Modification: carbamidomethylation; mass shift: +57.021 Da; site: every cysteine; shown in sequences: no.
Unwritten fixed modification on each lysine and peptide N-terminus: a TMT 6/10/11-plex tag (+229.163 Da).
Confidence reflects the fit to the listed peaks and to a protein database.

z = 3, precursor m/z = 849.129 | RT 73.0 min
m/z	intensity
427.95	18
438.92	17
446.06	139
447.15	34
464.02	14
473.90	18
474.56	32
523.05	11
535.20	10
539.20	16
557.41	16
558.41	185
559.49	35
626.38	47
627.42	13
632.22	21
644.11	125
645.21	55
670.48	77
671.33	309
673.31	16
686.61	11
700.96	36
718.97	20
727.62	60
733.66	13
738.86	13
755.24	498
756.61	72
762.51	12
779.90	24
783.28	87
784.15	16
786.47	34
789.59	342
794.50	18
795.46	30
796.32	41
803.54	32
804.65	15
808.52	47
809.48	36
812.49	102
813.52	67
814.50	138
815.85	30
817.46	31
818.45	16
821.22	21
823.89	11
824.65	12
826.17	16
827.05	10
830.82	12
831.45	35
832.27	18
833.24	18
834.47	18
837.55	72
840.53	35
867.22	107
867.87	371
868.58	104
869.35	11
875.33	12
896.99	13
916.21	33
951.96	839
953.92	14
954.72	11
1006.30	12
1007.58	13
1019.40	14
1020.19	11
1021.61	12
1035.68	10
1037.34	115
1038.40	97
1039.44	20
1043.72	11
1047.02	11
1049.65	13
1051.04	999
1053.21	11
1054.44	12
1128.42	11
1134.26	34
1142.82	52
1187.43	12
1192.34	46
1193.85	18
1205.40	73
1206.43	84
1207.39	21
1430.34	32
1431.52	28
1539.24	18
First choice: RPPPAQAPAPQPAPQPAPTPSVGS
Reliability: 0.99
Formula: C111[13C]4H182N31[15N]O33; Matched intensity: 61%; From protein: Synapsin-2 (Syn2, Q64332); Taxon: Mus musculus; Cleavage: one end was not made by the enzyme; Order not shown by the fragments: R1-A9, P10-Q11, P12-A13, P16-A17, P18-T19, P20-S21, G23-S24
Fragment annotation:
y5+: 446.06
y5+ iso1: 447.15
b9++: 558.41
y7+: 644.11
y7+ iso1: 645.21
b11++: 671.33
b13++: 755.24
b14++: 803.54
y9+: 812.49
y9+ iso1: 813.52
b15++: 867.87
b17++: 951.96
y11+: 1037.34
b19++: 1051.04
b21++: 1142.82
b22++: 1192.34
y13+: 1205.40

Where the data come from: The study covers Homo sapiens and Mus musculus. Experimental condition: material: hippocampus; tmt channels: Ubqln2 knockout and wild type littermates mixed; method: TMT10-plex SPS-MS3, Orbitrap Fusion; fraction: 10. Protein cleavage by trypsin. The fragmentation method was CID. Fragments were measured at unit resolution, so match them within 0.5 m/z.